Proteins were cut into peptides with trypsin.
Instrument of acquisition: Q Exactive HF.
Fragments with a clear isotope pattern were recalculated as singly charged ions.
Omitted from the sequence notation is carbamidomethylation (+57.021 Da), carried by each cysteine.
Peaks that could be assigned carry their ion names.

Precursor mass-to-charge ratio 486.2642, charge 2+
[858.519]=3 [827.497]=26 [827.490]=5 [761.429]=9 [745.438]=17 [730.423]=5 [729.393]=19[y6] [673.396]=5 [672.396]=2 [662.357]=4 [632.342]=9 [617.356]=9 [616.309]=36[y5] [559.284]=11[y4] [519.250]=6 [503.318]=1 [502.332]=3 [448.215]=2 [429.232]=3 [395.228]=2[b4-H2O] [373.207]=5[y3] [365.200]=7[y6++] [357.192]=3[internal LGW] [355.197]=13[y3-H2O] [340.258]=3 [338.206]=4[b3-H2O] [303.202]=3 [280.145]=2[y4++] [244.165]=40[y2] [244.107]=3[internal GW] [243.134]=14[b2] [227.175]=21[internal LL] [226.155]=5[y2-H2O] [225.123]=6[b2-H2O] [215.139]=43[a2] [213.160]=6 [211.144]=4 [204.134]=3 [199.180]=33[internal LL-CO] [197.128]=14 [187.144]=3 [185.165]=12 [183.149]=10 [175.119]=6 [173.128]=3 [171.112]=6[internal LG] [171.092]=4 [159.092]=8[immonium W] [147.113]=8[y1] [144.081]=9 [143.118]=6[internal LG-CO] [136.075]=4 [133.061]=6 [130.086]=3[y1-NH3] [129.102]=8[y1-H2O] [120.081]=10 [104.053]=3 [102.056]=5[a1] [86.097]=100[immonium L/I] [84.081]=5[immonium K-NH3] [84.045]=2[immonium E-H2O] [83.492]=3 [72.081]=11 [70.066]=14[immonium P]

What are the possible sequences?
1. ELLGWEPK	0.99

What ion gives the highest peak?
m/z 86.097 is labelled immonium L/I, which refers to the immonium ion of leucine or isoleucine.

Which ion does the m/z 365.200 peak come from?
The peak at m/z 365.200 belongs to y6++, i.e. the last 6 residues (LGWEPK), charge 2+.

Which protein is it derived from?
UDP-glucuronic acid decarboxylase 2 (UXS2, Q9LZI2), residues 400 to 407 (not unique: other genes encoding it, 6).